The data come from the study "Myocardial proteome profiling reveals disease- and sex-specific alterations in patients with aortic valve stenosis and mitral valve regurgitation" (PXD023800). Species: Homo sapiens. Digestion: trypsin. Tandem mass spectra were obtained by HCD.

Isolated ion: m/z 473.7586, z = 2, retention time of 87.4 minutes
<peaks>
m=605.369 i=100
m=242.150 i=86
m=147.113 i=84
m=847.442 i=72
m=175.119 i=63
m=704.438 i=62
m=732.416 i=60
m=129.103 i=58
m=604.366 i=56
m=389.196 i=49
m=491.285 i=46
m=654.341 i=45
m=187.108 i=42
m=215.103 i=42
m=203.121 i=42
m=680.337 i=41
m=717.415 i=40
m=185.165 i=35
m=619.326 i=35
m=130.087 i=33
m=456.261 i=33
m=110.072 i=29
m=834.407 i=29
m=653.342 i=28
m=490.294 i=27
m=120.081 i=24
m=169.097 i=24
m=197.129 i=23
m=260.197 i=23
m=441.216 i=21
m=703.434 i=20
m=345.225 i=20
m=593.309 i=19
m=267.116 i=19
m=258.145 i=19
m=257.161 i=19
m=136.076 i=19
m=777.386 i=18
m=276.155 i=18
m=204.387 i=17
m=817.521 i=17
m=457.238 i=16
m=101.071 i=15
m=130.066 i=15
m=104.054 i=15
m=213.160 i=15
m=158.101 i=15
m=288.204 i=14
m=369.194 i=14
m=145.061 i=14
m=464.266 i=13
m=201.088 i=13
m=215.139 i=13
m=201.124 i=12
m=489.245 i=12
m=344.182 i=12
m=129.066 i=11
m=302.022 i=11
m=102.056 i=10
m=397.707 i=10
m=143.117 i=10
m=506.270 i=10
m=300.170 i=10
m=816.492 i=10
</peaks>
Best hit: VDIETLEK
ID confidence: 99%
Could also be: none found
Modified residues: none
Elemental formula: C41H71N9O16
Monoisotopic mass: 945.5019 Da
Matched intensity: 28%
Organism: Homo sapiens
Measured neutral mass: 945.503 Da
Order taken from the database: T5-L6
Explained peaks: 102.056: immonium E | 129.103: y1-H2O | 130.087: y1-NH3 | 147.113: y1 | 187.108: a2 | 215.103: b2 | 258.145: y2-H2O | 276.155: y2 | 344.182: int IET | 490.294: y4 | 619.326: y5 | 732.416: y6 | 847.442: y7
Apparently also in the isolation window: GALVLGSSLK (2+), giving 129.066: b2 | 242.150: b3 | 260.197: y2 | 491.285: y5 | 604.366: y6 | 703.434: y7